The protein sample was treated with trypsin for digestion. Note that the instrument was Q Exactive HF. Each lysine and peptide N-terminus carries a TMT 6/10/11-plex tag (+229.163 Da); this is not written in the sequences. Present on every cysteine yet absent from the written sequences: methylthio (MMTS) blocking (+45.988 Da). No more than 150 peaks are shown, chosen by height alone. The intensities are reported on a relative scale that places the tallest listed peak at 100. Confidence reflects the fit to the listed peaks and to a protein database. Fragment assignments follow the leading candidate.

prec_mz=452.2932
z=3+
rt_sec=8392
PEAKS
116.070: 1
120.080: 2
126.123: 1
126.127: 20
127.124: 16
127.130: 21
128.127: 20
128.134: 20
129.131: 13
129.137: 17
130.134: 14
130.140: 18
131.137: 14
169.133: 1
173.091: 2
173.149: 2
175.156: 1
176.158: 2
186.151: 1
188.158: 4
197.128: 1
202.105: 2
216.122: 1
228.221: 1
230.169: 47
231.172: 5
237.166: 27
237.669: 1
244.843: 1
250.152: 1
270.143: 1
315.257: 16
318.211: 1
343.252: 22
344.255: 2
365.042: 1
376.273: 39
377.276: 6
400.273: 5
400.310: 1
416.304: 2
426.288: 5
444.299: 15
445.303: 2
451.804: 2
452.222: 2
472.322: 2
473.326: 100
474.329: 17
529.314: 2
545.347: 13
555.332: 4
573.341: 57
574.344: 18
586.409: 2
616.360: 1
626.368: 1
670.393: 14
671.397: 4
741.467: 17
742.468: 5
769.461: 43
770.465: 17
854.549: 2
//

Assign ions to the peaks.
376.273	y1
473.326	y2
237.166	y2++
586.409	y3
343.252	b1
444.299	b2
573.341	b3
670.393	b4
769.461	b5
426.288	b2-H2O
555.332	b3-H2O
315.257	a1
416.304	a2
545.347	a3
741.467	a5
169.133	internal PV-CO
197.128	internal PV
230.169	intact tag
126.123	reporter ion
126.127	reporter ion
127.124	reporter ion
127.130	reporter ion
128.127	reporter ion
128.134	reporter ion
129.131	reporter ion
129.137	reporter ion
130.134	reporter ion
130.140	reporter ion
131.137	reporter ion
231.172	intact tag 13C
237.669	y2++ 13C
344.255	b1 13C
377.276	y1 13C
445.303	b2 13C
474.329	y2 13C
574.344	b3 13C
671.397	b4 13C
742.468	a5 13C
770.465	b5 13C

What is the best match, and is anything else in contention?
  LTEPVIPK (prob. 0.99)

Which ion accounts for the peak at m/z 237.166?
That's y2++ at m/z 237.166, in other words the last 2 residues (PK), charge 2+.

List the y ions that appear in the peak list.
y1, y2 and y3.

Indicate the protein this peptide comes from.
Lysosomal acid phosphatase (Acp2, P24638, Mus musculus), residues 357 to 364; it is shared, with other genes numbering 1.

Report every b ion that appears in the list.
b1, b2, b3, b4 and b5.